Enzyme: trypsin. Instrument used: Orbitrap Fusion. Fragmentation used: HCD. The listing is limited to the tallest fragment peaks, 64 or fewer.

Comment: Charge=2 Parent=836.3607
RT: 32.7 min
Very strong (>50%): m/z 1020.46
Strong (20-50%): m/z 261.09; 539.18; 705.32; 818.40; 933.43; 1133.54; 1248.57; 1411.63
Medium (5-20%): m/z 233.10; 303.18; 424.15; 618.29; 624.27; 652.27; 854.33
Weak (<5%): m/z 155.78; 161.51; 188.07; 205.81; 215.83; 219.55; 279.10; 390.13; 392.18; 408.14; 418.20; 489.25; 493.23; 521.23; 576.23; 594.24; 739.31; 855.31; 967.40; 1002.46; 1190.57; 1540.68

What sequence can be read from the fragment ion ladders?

A neutral mass of 1670.707 Da follows from the precursor at m/z 836.3607 with charge 2+.

y-ion series, C-terminus onward, starting at 19.018 (water plus a proton):
y 303.18: +284.16 = tentatively Q + R, order unknown
y 418.20: +115.02 = D
y 618.29: +200.09 = tentatively A + E, order unknown
y 705.32: +87.03 = S
y 818.40: +113.08 = L/I
y 933.43: +115.03 = D
y 1020.46: +87.03 = S
y 1133.54: +113.08 = L/I
y 1248.57: +115.03 = D
y 1411.63: +163.06 = Y
y 1540.68: +129.05 = E
From the final y ion to the full peptide (MH+): 131.03 = M

b series, read from the N-terminus, beginning at a proton (1.007):
b2 261.09: +260.08 = tentatively E + M, order unknown
b3 424.15: +163.06 = Y
b4 539.18: +115.03 = D
b5 652.27: +113.09 = L/I
b7 854.33: +202.06 = tentatively A + M, or D + S, order unknown
b8 967.40: +113.07 = L/I

So far the sequence reads MEYDLSDLS(200.09 Da)D(284.16 Da), with masses in place of the unread parts. Each L may be isoleucine.

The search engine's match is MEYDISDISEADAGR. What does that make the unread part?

200.09 = EA (calculated 200.080)
284.16 = AGR (calculated 284.160)
Peptide mass: 1670.709 Da (calculated).

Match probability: 99%
Ion assignments: 233.10 -> a2, 261.09 -> b2, 279.10 -> internal-YD, 303.18 -> y3, 390.13 -> internal-EYD-H2O, 408.14 -> internal-EYD, 418.20 -> y4, 424.15 -> b3, 539.18 -> b4, 618.29 -> y6, 624.27 -> a5, 652.27 -> b5, 705.32 -> y7, 818.40 -> y8, 854.33 -> b7, 933.43 -> y9, 967.40 -> b8, 1020.46 -> y10, 1133.54 -> y11, 1248.57 -> y12, 1411.63 -> y13, 1540.68 -> y14